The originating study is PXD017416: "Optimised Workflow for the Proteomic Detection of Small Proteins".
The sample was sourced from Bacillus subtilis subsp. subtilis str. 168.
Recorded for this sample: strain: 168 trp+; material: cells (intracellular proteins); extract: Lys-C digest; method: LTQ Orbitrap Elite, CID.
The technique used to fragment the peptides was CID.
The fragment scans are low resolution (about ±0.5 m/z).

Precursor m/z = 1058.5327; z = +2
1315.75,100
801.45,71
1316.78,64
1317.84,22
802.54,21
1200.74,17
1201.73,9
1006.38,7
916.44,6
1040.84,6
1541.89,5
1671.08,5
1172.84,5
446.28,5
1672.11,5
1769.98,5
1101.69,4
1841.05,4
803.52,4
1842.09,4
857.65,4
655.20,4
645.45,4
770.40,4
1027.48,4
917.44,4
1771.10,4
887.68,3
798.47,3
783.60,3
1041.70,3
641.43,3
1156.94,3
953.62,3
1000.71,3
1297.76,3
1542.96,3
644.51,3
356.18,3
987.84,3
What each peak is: 446.28 = y4 | 783.60 = y7-18 | 801.45 = y7 | 802.54 = y7 iso1 | 857.65 = y16^2 | 887.68 = b9 | 916.44 = y8 | 917.44 = y8 iso1 | 987.84 = y18^2 | 1000.71 = b10 | 1101.69 = b11 | 1200.74 = b12 | 1201.73 = b12 iso1 | 1297.76 = b13-18 | 1315.75 = b13 | 1316.78 = b13 iso1 | 1541.89 = b15 | 1542.96 = b15 iso1 | 1671.08 = b16 | 1672.11 = b16 iso1 | 1769.98 = b17 | 1771.10 = b17 iso1 | 1841.05 = b18 | 1842.09 = b18 iso1
Assignment: AAMETGVARITVDPEEVAEK [secure]
Molecular formula: C89H150N24O33S
Theoretical neutral mass: 2115.0518 Da
Error: -0.4 ppm
Share of listed intensity explained: 81%
Bond coverage: 11 of 19
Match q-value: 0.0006
Protein match: Bifunctional malic/malolactic enzyme (ytsJ, O34962)
Location: 382-401
Measured neutral mass: 2115.051 Da